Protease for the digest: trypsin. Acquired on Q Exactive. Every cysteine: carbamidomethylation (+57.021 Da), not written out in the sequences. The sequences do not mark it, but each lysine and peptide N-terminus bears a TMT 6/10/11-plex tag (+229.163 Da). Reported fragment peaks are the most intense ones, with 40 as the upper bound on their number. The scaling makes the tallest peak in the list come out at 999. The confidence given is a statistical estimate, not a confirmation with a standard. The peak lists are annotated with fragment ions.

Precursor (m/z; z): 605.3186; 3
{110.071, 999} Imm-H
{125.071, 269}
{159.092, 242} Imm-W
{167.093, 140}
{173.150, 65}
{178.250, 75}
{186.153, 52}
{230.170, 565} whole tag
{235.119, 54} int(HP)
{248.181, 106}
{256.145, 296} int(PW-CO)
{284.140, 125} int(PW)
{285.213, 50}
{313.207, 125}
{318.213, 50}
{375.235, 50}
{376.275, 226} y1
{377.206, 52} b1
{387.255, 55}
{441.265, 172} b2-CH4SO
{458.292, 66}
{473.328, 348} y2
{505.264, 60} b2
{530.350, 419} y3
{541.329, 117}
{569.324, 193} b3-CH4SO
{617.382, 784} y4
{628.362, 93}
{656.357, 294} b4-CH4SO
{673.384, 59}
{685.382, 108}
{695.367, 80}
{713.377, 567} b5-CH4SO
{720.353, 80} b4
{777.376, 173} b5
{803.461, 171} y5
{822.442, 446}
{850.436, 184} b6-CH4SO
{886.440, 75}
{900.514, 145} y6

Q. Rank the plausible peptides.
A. M(ox)QQSGHPWSGPK
Confidence: confident

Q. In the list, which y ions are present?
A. y1, y2, y3, y4, y5 and y6.

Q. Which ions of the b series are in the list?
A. b1, b2, b4 and b5.

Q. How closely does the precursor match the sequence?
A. Referenced to the computed m/z of 605.3188, the error is -0.4 ppm.

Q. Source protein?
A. Peroxisomal bifunctional enzyme (EHHADH, Q08426), residues 351 to 362.